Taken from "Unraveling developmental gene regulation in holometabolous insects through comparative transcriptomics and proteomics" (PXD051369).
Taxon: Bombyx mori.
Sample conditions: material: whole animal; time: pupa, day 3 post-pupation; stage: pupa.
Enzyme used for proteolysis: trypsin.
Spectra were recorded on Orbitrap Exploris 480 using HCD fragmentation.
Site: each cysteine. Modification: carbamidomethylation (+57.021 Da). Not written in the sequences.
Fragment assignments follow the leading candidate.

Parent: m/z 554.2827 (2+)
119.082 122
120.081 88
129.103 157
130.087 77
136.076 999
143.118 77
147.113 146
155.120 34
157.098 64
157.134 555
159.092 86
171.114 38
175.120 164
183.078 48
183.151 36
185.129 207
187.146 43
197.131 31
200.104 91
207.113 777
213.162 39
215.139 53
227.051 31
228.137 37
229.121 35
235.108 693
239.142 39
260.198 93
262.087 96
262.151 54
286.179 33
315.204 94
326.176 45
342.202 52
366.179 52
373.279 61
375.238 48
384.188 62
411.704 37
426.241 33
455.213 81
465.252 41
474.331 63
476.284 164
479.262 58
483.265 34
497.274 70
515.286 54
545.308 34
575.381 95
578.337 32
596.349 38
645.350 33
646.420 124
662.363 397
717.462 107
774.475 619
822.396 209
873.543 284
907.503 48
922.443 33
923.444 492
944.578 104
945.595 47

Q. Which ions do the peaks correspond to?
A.
y1 +R: 175.120
y2 +S: 262.151
y3 +L: 375.238
y4 +T: 476.284
y5 +W: 662.363
y6 +C: 822.396
y6++: 411.704
y7 +T: 923.444
b2 +AI: 185.129
b3 +T: 286.179
a2: 157.134
immonium W: 159.092

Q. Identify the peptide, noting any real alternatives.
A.
- AITCWTLSR [0.99]
Likely interfering peptide: YAVGAATTILK [z=2] - y1 147.113, b2 235.108, y2 260.198, y4 474.331, y5 575.381, y6 646.420, y8 774.475, y9 873.543, y10 944.578